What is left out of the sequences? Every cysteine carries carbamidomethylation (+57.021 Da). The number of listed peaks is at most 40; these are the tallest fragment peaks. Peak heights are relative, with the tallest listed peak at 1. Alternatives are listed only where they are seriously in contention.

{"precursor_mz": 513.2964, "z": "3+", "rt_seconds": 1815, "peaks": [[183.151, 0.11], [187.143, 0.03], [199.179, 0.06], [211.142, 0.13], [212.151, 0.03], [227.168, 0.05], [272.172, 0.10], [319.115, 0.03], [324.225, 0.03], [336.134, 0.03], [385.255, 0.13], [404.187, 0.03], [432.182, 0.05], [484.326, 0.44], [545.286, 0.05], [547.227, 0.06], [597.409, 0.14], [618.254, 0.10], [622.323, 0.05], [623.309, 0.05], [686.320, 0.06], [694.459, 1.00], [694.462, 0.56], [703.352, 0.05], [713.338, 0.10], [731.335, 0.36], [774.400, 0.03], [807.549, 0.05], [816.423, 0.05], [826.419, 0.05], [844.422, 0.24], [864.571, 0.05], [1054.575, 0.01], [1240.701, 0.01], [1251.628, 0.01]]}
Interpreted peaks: {"272.17": "y(2)", "385.26": "y(3)", "484.33": "y(4)", "597.41": "y(5)", "694.46": "y(6)", "807.55": "y(7)", "864.57": "y(8)", "731.34": "b(7)", "844.42": "b(8)", "1054.58": "b(10)", "713.34": "b(7)-18", "826.42": "b(8)-18", "199.18": "a(2)"}
Top candidate: LLADCTGLPIVIPR
Confidence: 99%
Chemical formula: C69H120N18O19S | Calculated mass: 1536.8698 Da | Share of listed intensity explained: 53% | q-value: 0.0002 | Order not shown by the fragments: L1-T6, P13-R14

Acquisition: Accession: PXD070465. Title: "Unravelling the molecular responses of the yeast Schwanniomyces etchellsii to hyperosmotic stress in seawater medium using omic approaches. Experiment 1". Experimental condition: organism: Schwanniomyces etchellsii; strain: CECT 11406; material: yeast cells. Enzyme: trypsin. Instrument used: TripleTOF 6600+.